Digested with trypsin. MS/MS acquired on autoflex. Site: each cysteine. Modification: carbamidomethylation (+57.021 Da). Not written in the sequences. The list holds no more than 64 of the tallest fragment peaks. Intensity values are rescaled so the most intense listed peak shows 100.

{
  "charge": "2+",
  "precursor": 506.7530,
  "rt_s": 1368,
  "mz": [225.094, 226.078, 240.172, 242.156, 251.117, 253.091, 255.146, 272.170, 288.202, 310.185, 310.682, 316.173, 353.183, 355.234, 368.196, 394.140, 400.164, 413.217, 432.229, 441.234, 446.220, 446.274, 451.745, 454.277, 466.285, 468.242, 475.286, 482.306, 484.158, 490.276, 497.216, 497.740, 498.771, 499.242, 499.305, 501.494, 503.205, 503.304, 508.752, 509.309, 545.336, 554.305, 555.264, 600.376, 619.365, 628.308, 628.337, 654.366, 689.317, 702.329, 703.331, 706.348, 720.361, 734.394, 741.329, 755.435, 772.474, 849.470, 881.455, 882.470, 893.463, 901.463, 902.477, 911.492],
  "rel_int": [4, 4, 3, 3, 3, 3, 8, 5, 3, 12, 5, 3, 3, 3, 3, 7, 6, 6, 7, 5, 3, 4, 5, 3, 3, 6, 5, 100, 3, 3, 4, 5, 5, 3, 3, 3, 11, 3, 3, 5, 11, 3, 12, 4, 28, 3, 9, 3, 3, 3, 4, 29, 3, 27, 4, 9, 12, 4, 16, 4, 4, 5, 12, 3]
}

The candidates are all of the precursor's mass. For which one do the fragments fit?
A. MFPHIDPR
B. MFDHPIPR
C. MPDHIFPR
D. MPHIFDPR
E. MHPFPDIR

B; MFDHPIPR.

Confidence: 98%
Peak identities:
  225.094 internal-DH-CO
  251.117 a(2)+
  253.091 internal-DH
  255.146 y(2)-NH3+
  272.170 y(2)+
  310.185 y(5)++
  394.140 b(3)+
  432.229 y(7)-H2O++
  441.234 y(7)++
  482.306 y(4)+
  497.740 precursor-H2O++
  619.365 y(5)+
  734.394 y(6)+
  741.329 b(6)+
  881.455 y(7)+